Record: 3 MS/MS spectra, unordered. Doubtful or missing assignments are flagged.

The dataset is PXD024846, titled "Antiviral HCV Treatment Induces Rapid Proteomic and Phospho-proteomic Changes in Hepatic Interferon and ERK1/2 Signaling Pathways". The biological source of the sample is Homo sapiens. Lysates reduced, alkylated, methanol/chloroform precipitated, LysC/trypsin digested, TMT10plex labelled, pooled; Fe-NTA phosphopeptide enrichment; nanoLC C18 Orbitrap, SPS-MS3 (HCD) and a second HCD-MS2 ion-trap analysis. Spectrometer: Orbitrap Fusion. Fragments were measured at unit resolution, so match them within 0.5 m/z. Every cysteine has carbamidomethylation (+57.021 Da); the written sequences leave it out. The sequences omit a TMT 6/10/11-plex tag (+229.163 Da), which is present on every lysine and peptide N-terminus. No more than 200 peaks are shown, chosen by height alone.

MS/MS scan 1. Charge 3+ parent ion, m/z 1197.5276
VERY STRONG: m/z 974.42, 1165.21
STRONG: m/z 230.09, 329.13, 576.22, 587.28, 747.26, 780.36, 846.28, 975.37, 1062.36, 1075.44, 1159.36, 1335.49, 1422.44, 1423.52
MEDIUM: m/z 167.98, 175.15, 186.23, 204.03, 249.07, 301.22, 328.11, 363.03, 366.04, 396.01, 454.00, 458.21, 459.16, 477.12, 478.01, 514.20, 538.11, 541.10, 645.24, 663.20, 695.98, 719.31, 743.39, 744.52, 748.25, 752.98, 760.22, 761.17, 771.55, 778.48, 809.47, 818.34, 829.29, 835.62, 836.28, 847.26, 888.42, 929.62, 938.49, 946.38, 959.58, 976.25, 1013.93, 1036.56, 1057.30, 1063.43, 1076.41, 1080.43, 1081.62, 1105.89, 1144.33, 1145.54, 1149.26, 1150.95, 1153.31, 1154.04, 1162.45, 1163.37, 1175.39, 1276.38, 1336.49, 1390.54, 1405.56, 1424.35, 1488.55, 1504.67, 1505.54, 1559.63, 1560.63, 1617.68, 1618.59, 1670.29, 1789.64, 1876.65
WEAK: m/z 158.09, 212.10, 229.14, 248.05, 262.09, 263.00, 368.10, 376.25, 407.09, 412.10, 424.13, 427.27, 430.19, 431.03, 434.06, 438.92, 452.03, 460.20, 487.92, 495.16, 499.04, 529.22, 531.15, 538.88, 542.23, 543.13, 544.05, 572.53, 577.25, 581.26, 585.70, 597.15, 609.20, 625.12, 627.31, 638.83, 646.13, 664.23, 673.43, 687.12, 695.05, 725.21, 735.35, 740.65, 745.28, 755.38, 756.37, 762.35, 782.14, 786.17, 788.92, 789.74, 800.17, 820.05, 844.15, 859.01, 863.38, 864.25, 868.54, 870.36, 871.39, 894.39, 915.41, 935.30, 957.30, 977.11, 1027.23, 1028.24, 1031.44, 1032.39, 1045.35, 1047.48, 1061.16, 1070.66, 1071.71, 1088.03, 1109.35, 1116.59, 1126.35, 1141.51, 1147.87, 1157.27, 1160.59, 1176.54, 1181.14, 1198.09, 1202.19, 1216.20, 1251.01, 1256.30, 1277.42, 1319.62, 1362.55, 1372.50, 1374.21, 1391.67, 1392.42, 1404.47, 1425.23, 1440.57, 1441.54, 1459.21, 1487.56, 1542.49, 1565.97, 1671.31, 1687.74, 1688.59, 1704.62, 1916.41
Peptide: VEECVQTSNNNISTQHSCLSSQDS[Phospho]VNTSR (fair, 65%); or VEECVQTSNNNISTQHSCLSS[Phospho]QDSVNTSR (speculative, 15%); or VEECVQTSNNNISTQHS[Phospho]CLSSQDSVNTSR (speculative, 5%)
From protein: Cordon-bleu protein-like 1 (COBLL1, Q53SF7)
Identified fragments for the leading candidate: y1-NH3 = 158.09; y1 = 175.15; y2 = 262.09; a1 = 301.22; b1 = 329.13; y3 = 363.03; a2 = 430.19; b2 = 458.21; y4 = 477.12; y5 = 576.22; y5+i = 577.25; b3 = 587.28; y6-H3PO4 = 645.24; y6-H3PO4+i = 646.13; a4 = 719.31; y6-H2O = 725.21; b4 = 747.26; b4+i = 748.25; y7-H3PO4 = 760.22; y7-H3PO4+i = 761.17; y14-H3PO4^2 = 780.36; a5 = 818.34; y14^2 = 829.29; b5 = 846.28; b5+i = 847.26; y8-H3PO4 = 888.42; b14-H2O^2 = 894.39; y17-H3PO4^2 = 938.49; a6 = 946.38; b6 = 974.42; b6+i = 975.37; a7 = 1047.48; y10-H3PO4 = 1062.36; y10-H3PO4+i = 1063.43; b7 = 1075.44; b7+i = 1076.41; b18^2 = 1159.36; b8 = 1162.45; p-H3PO4^3 = 1165.21; y11-H3PO4 = 1175.39; y11-H3PO4+i = 1176.54; b19^2 = 1216.20; y12-H3PO4 = 1335.49; y12-H3PO4+i = 1336.49; a10 = 1362.55; b10 = 1390.54; b10+i = 1391.67; y25^2 = 1422.44; b24-H3PO4^2 = 1459.21; b11-NH3 = 1487.56; b11-NH3+i = 1488.55; b11 = 1504.67; b11+i = 1505.54; y14-H3PO4 = 1559.63; y14-H3PO4+i = 1560.63; b12 = 1617.68; b12+i = 1618.59; b13 = 1704.62

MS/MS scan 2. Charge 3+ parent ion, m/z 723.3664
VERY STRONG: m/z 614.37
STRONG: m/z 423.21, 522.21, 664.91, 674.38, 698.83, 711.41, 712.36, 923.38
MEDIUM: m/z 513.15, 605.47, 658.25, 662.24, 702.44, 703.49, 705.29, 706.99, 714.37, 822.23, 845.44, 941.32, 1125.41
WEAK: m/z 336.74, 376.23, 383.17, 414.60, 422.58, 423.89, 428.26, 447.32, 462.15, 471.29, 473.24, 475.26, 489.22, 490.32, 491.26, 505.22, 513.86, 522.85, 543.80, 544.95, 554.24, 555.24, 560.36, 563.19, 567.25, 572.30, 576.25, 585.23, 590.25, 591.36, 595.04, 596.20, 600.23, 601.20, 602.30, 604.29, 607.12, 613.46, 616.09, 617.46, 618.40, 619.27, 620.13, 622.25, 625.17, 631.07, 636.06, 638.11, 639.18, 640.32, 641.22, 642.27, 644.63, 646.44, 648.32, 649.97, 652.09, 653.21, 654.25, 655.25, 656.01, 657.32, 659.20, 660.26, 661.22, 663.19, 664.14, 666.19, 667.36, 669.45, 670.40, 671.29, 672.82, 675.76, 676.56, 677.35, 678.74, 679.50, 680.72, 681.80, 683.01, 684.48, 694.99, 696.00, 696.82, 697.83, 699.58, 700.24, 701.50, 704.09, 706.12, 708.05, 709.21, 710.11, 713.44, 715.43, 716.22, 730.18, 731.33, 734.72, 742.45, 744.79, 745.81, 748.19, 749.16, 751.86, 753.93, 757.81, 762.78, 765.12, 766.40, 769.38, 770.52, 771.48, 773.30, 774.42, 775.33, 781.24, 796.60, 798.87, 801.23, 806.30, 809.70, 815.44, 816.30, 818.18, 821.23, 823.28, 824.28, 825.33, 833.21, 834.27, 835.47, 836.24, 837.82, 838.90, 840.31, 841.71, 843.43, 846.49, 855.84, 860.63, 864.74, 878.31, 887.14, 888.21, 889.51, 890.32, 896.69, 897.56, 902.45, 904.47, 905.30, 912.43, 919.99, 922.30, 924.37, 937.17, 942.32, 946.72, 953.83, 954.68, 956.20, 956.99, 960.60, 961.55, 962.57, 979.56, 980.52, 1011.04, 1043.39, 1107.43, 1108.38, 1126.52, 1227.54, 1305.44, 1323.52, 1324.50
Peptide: GS[Phospho]LSSVTPSPTPENEK (tentative, 60%); or GSLS[Phospho]SVTPSPTPENEK (speculative, 35%)
From protein: Amyloid beta precursor protein binding family B member 2 (APBB2, Q92870)
Identified fragments for the leading candidate: y1 = 376.23; y5^2 = 423.21; y2 = 505.22; y7^2 = 522.21; b3 = 567.25; y9-H2O^2 = 605.47; y9^2 = 614.37; y3 = 619.27; y3+i = 620.13; b11^2 or b12-H3PO4^2 = 662.24; y10^2 = 664.91; y11-H2O^2 = 705.29; y11^2 = 714.37; b6-H2O = 822.23; b6-H2O+i = 823.28; b6 = 840.31; b7-H3PO4 = 843.43; y5 = 845.44; y5+i = 846.49; b7-H2O = 923.38; b7-H2O+i = 924.37; b7 or y15^2 = 941.32; y7 = 1043.39; b9-H2O = 1107.43; b9-H2O+i = 1108.38; b9 = 1125.41; b9+i = 1126.52; y9 = 1227.54; b11 = 1323.52; b11+i = 1324.50

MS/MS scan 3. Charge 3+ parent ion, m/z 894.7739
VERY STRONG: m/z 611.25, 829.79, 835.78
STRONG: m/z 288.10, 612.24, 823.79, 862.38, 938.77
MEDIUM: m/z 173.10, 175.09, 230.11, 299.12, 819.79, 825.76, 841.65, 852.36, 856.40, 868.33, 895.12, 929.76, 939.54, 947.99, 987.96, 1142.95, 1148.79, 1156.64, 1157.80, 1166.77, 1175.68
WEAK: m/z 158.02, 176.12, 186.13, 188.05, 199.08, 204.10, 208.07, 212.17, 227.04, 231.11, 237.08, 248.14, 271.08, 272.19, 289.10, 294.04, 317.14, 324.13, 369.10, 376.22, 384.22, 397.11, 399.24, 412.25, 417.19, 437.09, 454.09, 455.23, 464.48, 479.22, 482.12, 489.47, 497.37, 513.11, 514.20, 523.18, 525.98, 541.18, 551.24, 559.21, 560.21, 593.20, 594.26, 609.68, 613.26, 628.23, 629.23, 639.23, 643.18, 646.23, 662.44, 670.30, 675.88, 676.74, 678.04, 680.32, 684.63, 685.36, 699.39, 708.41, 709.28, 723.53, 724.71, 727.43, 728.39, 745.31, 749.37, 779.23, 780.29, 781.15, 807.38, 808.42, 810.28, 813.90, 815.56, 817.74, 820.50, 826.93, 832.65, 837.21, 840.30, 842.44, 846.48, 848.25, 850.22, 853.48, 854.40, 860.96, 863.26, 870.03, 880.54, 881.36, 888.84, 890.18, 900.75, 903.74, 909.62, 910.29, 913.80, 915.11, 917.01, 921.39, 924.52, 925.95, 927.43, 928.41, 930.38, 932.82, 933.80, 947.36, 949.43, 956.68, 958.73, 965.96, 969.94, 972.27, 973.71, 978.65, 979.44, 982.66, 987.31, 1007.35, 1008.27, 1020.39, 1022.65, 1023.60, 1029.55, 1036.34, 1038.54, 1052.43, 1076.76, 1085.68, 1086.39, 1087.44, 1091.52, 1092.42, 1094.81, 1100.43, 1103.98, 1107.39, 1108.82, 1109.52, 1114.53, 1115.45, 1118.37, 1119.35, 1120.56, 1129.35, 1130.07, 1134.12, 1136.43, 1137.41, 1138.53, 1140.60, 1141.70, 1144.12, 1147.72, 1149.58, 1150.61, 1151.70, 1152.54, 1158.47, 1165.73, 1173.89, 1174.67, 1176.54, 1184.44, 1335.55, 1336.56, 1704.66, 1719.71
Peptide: S[Phospho]LESVLSLGPRPTGGGSS[Phospho]PPEIR (good, 90%); or S[Phospho]LESVLSLGPRPTGGGS[Phospho]SPPEIR (speculative, 10%)
Elemental formula: C106[13C]4H187N30[15N]O42P2
From protein: Non-receptor tyrosine-protein kinase TNK1 (TNK1, Q13470)
Order not shown by the fragments: L2-E3, S4-V5, L6-S7, G9-T13, G15-P19
Identified fragments for the leading candidate: y1 = 175.09; y2 = 288.10; b1 = 397.11; b2-H3PO4 = 412.25; y3 = 417.19; y4 = 514.20; y5-NH3 = 594.26; y5 or a3 = 611.25; b3 = 639.23; y6-H3PO4 = 680.32; b5-H3PO4 = 727.43; b5-H3PO4+i = 728.39; b13^2 = 823.79; y16^2 = 829.79; b14^2 = 852.36; p-H3PO4^3 = 862.38; y18^2 = 929.76; y20-H3PO4^2 = 973.71; b18-H3PO4^2 = 987.96; y22-H3PO4^2 = 1094.81; b8 = 1138.53